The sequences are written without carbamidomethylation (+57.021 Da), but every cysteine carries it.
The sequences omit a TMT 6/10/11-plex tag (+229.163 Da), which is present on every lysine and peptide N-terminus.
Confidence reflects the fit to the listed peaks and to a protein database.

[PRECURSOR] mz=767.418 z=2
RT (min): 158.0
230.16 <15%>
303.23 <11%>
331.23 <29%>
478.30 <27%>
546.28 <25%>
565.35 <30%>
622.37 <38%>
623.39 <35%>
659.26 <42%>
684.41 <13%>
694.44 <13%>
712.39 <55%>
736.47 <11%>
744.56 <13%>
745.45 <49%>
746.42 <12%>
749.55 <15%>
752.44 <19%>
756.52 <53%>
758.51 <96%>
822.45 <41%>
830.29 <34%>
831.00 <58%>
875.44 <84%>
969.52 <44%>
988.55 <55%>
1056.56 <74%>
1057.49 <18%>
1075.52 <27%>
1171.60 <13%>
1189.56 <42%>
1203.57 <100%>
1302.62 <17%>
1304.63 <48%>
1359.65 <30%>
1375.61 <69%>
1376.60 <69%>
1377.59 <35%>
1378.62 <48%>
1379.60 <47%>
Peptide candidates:
1. TFSFYLSNIGR (confident, 99%)
Mods: only the fixed ones | Chemical formula: C69[13C]4H109N16[15N]O19 | Calculated monoisotopic mass: 1532.8190 Da | Matched intensity: 57% | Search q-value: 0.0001 | Measured neutral mass: 1532.821 Da
Ions assigned: 1203.57 y10, 758.51 prec-H2O^2, 875.44 b5, 1056.56 y9, 712.39 b4, 988.55 b6, 969.52 y8, 659.26 y6, 1189.56 b8, 822.45 y7, 565.35 b3, 1359.65 b10, 331.23 b1, 1075.52 b7, 478.30 b2, 546.28 y5, 1057.49 y9 13C, 1302.62 b9, 694.44 b4-H2O, 1171.60 b8-H2O, 684.41 a4, 303.23 a1

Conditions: Taxonomy: Homo sapiens. The digesting enzyme was trypsin. Note that the data were acquired on Orbitrap Fusion Lumos with CID fragmentation. Fragment masses are of low resolution, good to about 0.5 m/z.